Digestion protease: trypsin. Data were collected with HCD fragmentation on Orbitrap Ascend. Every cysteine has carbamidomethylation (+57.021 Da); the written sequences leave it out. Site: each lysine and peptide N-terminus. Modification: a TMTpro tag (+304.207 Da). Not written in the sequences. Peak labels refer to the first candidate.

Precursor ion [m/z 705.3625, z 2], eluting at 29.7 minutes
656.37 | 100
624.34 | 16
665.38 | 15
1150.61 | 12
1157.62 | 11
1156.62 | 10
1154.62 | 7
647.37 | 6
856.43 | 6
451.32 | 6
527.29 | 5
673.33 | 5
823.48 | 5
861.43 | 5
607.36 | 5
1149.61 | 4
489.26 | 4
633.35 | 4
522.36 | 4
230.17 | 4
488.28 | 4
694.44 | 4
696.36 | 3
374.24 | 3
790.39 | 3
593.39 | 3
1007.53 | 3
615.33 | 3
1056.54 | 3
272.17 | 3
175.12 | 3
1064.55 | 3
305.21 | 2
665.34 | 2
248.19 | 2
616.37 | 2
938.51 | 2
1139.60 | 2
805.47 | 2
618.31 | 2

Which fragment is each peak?
305.21 whole tag
451.32 y1
489.26 b2-H3PO4
522.36 y2
593.39 y3
618.31 b3-H3PO4
656.37 parent-H3PO4 2+
694.44 y4
696.36 parent-H2O 2+
790.39 b5-H3PO4
805.47 y5-H2O
823.48 y5
861.43 b6-H3PO4
938.51 y6

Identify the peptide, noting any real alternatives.
S(+79.97)DETAAK
Match confidence: secure, 99%

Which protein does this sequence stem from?
Heat shock protein beta-1 (HSPB1, P04792), residues 199 to 205.

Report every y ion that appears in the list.
y1, y2, y3, y4, y5 and y6.